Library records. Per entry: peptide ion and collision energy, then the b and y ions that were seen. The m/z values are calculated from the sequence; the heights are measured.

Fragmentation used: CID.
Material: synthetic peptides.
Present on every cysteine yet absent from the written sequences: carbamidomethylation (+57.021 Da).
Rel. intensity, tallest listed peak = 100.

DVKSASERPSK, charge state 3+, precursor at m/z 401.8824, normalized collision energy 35
peak 147.113 8.80 y(1)
peak 166.102 0.75 y(3)++
peak 172.102 2.13 b(3)++
peak 215.103 9.69 b(2)
peak 234.145 1.39 y(2)
peak 244.153 8.35 y(4)++
peak 251.137 2.13 b(5)++
peak 308.674 3.70 y(5)++
peak 331.198 9.34 y(3)
peak 343.198 13.10 b(3)
peak 352.190 12.97 y(6)++
peak 387.709 36.24 y(7)++
peak 430.230 6.37 b(4)
peak 431.225 100.00 y(8)++
peak 437.225 8.52 b(8)++
peak 485.751 12.49 b(9)++
peak 487.299 21.62 y(4)
peak 495.272 97.93 y(9)++
peak 501.267 11.37 b(5)
peak 529.267 45.20 b(10)++
peak 544.807 10.13 y(10)++
peak 588.299 0.98 b(6)
peak 616.341 2.39 y(5)
peak 703.373 3.78 y(6)
peak 717.341 1.25 b(7)
peak 774.410 1.36 y(7)
peak 861.442 6.74 y(8)
peak 873.442 0.74 b(8)

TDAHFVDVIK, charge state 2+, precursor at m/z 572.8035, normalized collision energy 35
peak 217.082 3.16 b(2)
peak 260.197 4.49 y(2)
peak 286.627 0.38 b(5)++
peak 287.184 0.08 y(5)++
peak 288.119 1.47 b(3)
peak 336.161 0.27 b(6)++
peak 359.265 19.03 y(3)
peak 393.674 0.27 b(7)++
peak 425.178 13.10 b(4)
peak 429.248 33.76 y(7)++
peak 443.209 1.26 b(8)++
peak 464.766 100.00 y(8)++
peak 474.292 7.46 y(4)
peak 522.280 8.64 y(9)++
peak 671.315 5.63 b(6)
peak 720.429 48.05 y(6)
peak 786.342 25.83 b(7)
peak 857.488 11.80 y(7)
peak 885.410 15.26 b(8)
peak 928.525 5.80 y(8)
peak 998.494 18.68 b(9)
peak 1043.552 0.13 y(9)

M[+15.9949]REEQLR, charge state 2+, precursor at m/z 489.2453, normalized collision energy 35
peak 175.119 48.95 y(1)
peak 273.156 3.90 y(4)++
peak 288.203 1.69 y(2)
peak 304.144 6.45 b(2)
peak 345.647 2.88 b(5)++
peak 402.189 9.44 b(6)++
peak 415.728 10.41 y(6)++
peak 416.262 31.67 y(3)
peak 433.186 7.61 b(3)
peak 545.304 5.47 y(4)
peak 562.229 26.32 b(4)
peak 674.347 9.15 y(5)
peak 690.288 4.56 b(5)
peak 803.372 100.00 b(6)
peak 830.448 5.50 y(6)

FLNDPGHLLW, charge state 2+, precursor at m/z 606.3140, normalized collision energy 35
peak 205.097 31.08 y(1)
peak 261.160 13.59 b(2)
peak 318.181 8.71 y(2)
peak 375.203 5.58 b(3)
peak 391.185 2.36 b(7)++
peak 419.216 0.93 y(7)++
peak 431.265 3.94 y(3)
peak 447.727 3.52 b(8)++
peak 476.238 7.40 y(8)++
peak 490.230 62.55 b(4)
peak 504.269 37.38 b(9)++
peak 532.780 3.90 y(9)++
peak 568.324 2.20 y(4)
peak 587.282 2.07 b(5)
peak 625.346 0.91 y(5)
peak 644.304 1.01 b(6)
peak 722.398 60.16 y(6)
peak 781.363 5.75 b(7)
peak 837.425 10.04 y(7)
peak 894.447 9.51 b(8)
peak 951.468 34.50 y(8)
peak 1007.531 100.00 b(9)
peak 1064.552 1.10 y(9)